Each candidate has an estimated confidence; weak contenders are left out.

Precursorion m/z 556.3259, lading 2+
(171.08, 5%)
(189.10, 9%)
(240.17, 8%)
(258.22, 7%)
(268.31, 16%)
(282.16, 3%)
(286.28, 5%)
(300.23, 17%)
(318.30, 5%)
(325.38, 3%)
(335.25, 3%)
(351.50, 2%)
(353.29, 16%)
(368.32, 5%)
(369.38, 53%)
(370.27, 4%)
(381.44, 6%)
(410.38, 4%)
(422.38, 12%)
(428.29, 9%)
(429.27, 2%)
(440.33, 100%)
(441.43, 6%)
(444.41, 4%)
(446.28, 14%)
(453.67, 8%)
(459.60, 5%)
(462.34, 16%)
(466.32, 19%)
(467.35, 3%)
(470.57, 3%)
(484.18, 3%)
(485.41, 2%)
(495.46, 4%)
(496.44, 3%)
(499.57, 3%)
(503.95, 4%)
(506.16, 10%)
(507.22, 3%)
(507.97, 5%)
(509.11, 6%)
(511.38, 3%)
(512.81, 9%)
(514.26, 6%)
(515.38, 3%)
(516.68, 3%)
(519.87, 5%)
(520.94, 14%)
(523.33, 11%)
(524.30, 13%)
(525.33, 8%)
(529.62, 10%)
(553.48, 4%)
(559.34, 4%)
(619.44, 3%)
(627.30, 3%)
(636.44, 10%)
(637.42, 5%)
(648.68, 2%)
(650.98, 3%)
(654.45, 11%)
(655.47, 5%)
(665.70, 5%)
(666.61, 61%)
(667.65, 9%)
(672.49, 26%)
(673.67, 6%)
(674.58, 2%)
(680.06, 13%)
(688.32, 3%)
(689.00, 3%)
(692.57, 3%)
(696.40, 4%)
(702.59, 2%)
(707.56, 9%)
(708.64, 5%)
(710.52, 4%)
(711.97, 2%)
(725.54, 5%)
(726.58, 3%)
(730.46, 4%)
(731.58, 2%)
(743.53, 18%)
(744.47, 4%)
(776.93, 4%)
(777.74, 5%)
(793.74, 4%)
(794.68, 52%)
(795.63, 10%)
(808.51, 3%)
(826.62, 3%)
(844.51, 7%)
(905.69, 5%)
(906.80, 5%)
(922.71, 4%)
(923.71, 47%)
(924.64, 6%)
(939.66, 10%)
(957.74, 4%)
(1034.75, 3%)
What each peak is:
ion	m/z
y2	268.31
y3	369.38
y4	440.33
y5	553.48
y6	666.61
y7	794.68
y8	923.71
y8++	462.34
b2	189.10
b3	318.30
b4	446.28
b5	559.34
b6	672.49
b7	743.53
b8	844.51
b9	957.74
y4-H2O	422.38
y8-H2O	905.69
b3-H2O	300.23
b4-H2O	428.29
b6-H2O	654.45
b7-H2O	725.54
b8-H2O	826.62
b9-H2O	939.66
y3 iso1	370.27
y4 iso1	441.43
y6 iso1	667.65
b6 iso1	673.67
b7 iso1	744.47
y7 iso1	795.63
y8 iso1	924.64
Candidates, best first: {"STEQILATLK(+8)": 0.99}
Elemental formula: C42[13C]6H86N10[15N]2O17; Precursor mass error: -0.3 ppm; Cleavages seen: 8 of 9; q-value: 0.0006; Observed mass: 1110.637 Da; Residues whose order the peaks leave open: S1-T2

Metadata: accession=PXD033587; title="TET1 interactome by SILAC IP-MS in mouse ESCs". organism=Mus musculus. Conditions of this sample: material: embryonic stem cells; silac mix: empty vector IP (light) vs Tet1 FLAG IP (heavy). The enzyme used for digestion was trypsin. Instrument: LTQ Orbitrap Velos (fragmentation by CID). Fragment m/z values are accurate only to about 0.5.